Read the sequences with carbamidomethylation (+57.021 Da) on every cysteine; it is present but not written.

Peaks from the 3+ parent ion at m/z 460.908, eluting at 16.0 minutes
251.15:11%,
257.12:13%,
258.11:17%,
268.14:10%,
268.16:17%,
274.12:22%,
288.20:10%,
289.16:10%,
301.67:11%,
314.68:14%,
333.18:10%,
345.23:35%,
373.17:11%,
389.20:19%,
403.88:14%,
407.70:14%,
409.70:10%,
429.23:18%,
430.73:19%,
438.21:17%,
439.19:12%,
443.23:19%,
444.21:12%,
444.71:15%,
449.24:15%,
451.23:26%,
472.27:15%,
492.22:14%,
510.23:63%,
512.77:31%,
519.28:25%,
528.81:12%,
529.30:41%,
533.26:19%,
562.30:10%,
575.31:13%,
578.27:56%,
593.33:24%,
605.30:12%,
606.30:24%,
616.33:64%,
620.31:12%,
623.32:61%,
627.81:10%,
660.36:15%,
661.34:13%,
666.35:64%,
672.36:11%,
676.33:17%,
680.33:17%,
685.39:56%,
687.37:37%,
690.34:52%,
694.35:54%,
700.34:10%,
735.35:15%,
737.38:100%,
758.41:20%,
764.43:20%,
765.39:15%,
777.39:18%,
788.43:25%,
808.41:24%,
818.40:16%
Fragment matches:
  472.27 y4
  529.30 y5
  616.33 y6
  687.37 y7
  758.41 y8
  439.19 b4
  510.23 b5
  623.32 b6
  694.35 b7
  765.39 b8
  492.22 b5-H2O
  605.30 b6-H2O
Best candidate: AHTEALAASGLDPK
P(correct): 99%
Mods: none | Elemental formula: C59H97N17O21 | Calculated monoisotopic mass: 1379.7045 Da | Explained intensity: 27% | Source protein: Uncharacterized protein (MXAN_3785, Q1D5V6) | Location: 68-81 | Species: Myxococcus xanthus | Residues whose order the peaks leave open: A1-E4, L11-K14

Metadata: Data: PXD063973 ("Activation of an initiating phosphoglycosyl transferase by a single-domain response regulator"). The origin of the sample is Myxococcus xanthus DK 1622. Conditions of this sample: strain: DK1622 background; material: cells. The digest was prepared with trypsin. The spectra come from Orbitrap Exploris 480, and fragmentation was by HCD.